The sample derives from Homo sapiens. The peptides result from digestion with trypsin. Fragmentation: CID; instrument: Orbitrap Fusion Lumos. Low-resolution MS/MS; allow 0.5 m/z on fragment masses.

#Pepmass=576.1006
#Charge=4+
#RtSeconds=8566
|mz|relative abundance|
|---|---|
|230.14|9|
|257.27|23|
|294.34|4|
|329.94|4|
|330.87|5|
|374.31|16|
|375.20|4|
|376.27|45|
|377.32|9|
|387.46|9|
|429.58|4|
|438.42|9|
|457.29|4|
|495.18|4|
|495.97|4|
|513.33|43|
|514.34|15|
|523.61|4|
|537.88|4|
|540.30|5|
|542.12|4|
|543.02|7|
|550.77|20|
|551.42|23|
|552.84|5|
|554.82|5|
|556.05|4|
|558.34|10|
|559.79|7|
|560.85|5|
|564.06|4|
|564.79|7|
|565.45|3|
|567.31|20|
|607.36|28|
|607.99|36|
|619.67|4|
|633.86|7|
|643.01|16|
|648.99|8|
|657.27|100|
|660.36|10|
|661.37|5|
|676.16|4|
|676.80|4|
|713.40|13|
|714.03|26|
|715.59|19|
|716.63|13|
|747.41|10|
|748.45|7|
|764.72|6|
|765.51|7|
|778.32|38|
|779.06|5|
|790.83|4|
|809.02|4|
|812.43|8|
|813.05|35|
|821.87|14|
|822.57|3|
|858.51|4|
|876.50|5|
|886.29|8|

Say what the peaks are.
y2++: 257.27
y4++: 374.31
y1: 376.27
y1 13C: 377.32
b3++: 387.46
y2: 513.33
y2 13C: 514.34
b6++: 550.77
b7++: 607.36
b13+++: 643.01
b8++: 657.27
y3: 660.36
y3 13C: 661.37
b9++: 713.40
y4: 747.41
b10++: 778.32
b11++: 821.87
y5: 876.50
b12-H2O++: 886.29

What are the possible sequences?
- (tmt)-K(tmt)VSPTEIVLESFHK(tmt) (confidence 0.99)

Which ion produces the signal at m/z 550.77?
m/z 550.77 is assigned as b6++, that is, the first 6 residues (KVSPTE), charge 2+.

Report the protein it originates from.
Protein NPAT (NPAT, Q14207), residues 1149 to 1162.

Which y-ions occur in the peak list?
y1, y2, y3, y4 and y5.